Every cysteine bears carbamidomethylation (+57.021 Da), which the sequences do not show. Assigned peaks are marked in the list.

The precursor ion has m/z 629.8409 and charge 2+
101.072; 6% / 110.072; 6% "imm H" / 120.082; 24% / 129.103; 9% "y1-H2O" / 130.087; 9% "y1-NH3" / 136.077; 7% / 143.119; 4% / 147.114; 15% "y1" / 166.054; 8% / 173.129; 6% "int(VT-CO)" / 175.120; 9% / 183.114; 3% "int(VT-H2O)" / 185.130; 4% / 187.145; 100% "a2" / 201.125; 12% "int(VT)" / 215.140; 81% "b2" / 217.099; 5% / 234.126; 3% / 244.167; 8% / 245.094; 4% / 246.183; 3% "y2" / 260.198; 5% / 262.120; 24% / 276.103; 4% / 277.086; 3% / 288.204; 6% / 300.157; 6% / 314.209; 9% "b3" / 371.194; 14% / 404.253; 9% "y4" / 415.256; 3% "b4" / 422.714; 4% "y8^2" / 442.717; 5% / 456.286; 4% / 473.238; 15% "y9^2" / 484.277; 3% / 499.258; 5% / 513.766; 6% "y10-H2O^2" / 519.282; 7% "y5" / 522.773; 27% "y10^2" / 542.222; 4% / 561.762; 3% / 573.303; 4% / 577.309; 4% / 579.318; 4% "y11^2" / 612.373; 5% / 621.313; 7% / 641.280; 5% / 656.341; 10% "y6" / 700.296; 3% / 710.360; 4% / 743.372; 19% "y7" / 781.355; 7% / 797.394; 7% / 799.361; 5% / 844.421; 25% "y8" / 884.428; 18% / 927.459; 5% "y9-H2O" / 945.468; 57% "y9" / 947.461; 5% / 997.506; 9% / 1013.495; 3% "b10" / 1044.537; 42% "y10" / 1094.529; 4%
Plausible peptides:
* TLVTTSHDASVK | 0.99
Modified residues: none | Formula: C53H91N15O20 | Monoisotopic mass: 1257.6565 Da | Bond coverage: 10 of 11 | Source protein: WD repeat-containing protein 1 (WDR1, O75083)

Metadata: The biological material was derived from Homo sapiens. Sample conditions: method: Q Exactive, LC-MS/MS. Fragmentation type: HCD.